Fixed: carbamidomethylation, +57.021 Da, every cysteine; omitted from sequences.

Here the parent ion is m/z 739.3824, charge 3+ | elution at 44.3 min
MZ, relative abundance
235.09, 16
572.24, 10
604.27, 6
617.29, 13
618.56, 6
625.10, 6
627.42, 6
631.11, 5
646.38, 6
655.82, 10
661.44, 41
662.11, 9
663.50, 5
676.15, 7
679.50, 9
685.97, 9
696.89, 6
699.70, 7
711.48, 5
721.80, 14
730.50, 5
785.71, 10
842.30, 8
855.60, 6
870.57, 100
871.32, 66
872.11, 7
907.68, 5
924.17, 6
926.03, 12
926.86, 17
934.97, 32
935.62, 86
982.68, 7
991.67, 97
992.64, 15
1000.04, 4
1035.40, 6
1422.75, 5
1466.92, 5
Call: YALEGNATDLFDFIASNVKK
Chance of being right: 90%
Mods: none | Monoisotopic mass: 2215.1161 Da | Mass error: +4.2 ppm | Cleavages seen: 7 of 19 | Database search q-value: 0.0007 | Source protein: Phosphotransferase (Tb10.70.5800, Q38C41) | Taxon: Trypanosoma brucei
Peaks accounted for: 235.09 -> b2, 631.11 -> b6-NH3, 646.38 -> y6, 655.82 -> b12++, 661.44 -> y18+++, 679.50 -> y19-NH3+++ or y19-H2O+++, 785.71 -> b14++, 842.30 -> y15++, 870.57 -> y16++, 926.03 -> y17-H2O++, 934.97 -> y17++, 982.68 -> y18-H2O++, 991.67 -> y18++, 1035.40 -> b19++

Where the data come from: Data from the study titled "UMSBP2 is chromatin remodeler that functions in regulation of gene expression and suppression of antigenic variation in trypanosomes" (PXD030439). The sample under study is from Trypanosoma brucei. The sample was digested using trypsin. The instrument was LTQ Orbitrap, and the fragmentation method was CID. MS2 resolution: low (0.5 m/z tolerance).